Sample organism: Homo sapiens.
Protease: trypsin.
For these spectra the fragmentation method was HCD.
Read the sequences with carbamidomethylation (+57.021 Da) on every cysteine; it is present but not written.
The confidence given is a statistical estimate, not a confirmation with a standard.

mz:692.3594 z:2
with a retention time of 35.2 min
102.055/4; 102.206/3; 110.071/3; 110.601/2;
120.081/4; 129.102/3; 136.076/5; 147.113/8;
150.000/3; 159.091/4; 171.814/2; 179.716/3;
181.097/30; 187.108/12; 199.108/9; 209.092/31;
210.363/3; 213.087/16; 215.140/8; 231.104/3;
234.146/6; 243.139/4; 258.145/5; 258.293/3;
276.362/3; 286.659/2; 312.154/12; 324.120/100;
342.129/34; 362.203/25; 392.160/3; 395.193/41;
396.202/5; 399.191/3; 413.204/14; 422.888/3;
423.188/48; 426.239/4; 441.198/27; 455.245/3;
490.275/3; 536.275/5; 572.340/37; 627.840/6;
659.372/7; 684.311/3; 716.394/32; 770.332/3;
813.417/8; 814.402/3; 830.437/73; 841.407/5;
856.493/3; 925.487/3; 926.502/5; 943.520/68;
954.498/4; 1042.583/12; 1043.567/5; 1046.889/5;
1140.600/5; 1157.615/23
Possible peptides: {"[Acetyl]-SPDVINGSPISQK": "99%"}
Elemental formula: C59H98N16O22
Theoretical neutral mass: 1382.7042 Da
Precursor mass error: +0.1 ppm
Explained intensity: 75%
Backbone bonds with an ion: 10 of 12
Order taken from the database: P9-I10, S11-Q12
Assigned peaks: 324.120 b3-18, 830.437 y8, 943.520 y9, 423.188 b4-18, 572.340 y5, 342.129 b3, 716.394 y7, 209.092 b2-18, 441.198 b4, 362.203 y3, 1157.615 y11, 213.087 internal-PD, 413.204 a4, 1042.583 y10, 312.154 internal-PDV, 199.108 a2, 147.113 y1, 813.417 y8-17, 659.372 y6, 627.840 y12^2+, 536.275 b5-18, 258.145 y2-17, 926.502 y9-17, 102.055 a1, 129.102 y1-18